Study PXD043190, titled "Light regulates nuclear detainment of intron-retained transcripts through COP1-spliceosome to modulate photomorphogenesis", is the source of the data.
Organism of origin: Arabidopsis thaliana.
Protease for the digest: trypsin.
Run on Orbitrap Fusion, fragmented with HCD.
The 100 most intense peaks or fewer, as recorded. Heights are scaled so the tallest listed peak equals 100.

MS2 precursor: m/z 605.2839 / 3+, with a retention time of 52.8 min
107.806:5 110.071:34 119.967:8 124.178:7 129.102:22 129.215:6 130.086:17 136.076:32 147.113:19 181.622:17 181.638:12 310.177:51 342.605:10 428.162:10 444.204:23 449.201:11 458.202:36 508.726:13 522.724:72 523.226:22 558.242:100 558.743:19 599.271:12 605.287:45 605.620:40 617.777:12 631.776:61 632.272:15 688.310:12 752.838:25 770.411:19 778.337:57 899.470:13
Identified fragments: y1 +K (147.113), y2 +Y (310.177), y6 (770.411), b6 (778.337), b7^2 +H (458.202), b8^2 +E (522.724), b9^2 +A (558.242), b10^2 +F (631.776), b12^2 +IE (752.838), y1-H2O (129.102), y1-NH3 (130.086), b7-H2O^2 (449.201), precursor^3 (605.287), immonium H (110.071), immonium Y (136.076), b8^2+i (523.226), b9^2+i (558.743), precursor^3+i (605.620), b10^2+i (632.272)
Sequence: RFETEDHEAFIEYK (0.99)
Modified residues: none
Formula: C82H116N20O27
Precursor mass error: -1.1 ppm
Share of listed intensity explained: 81%
Measured neutral mass: 1812.830 Da